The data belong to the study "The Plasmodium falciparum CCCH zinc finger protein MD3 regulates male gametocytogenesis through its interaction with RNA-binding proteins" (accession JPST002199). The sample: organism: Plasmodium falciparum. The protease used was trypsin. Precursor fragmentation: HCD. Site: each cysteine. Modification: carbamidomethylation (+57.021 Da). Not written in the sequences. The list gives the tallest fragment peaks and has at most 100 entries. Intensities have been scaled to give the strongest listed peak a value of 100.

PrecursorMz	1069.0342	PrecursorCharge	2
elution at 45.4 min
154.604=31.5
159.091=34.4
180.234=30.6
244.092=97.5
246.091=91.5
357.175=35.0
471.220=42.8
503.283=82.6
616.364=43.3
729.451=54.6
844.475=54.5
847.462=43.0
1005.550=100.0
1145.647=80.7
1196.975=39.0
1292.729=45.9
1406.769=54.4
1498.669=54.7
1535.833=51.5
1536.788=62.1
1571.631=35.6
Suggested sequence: MNENLENFSTIDLLNELK (fairly high)
Molecular formula: C92H149N23O33S
Intensity explained: 59%
Cleavages seen: 8 of 17
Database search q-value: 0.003
Observed mass: 2136.054 Da
Order taken from the database: M1-N2, E3-E6, S9-I11, N15-K18
Peak annotations: 503.283 y4 | 616.364 y5 | 729.451 y6 | 844.475 y7 | 1145.647 y10 | 1292.729 y11 | 1406.769 y12 | 246.091 b2 | 244.092 internal-NE | 357.175 internal-ENL | 471.220 internal-NENL